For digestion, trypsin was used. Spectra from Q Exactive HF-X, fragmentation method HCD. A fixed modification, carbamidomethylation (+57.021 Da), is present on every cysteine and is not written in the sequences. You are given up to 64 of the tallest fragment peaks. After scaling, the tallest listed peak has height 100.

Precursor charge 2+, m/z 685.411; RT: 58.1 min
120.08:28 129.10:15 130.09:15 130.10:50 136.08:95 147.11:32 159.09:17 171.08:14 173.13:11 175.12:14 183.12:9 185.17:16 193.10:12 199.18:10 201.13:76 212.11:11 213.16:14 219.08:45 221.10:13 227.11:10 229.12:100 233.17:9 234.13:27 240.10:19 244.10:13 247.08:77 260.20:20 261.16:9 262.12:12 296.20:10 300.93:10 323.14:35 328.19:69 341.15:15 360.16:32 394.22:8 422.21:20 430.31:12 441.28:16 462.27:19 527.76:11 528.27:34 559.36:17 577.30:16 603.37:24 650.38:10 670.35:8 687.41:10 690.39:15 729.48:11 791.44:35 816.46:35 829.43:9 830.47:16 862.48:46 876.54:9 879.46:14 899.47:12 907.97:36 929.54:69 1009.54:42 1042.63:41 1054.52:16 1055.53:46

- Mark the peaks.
  y1 147.11, y2 260.20, y4 430.31, y6 687.41, y7 816.46, y8 929.54, y9 1042.63, b2 229.12, b3 328.19, b4 441.28, y1-H2O 129.10, y1-NH3 130.09, a2 201.13

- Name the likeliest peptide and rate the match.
  DLVLLEQEGLIK [99%]

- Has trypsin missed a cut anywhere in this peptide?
  No site was missed.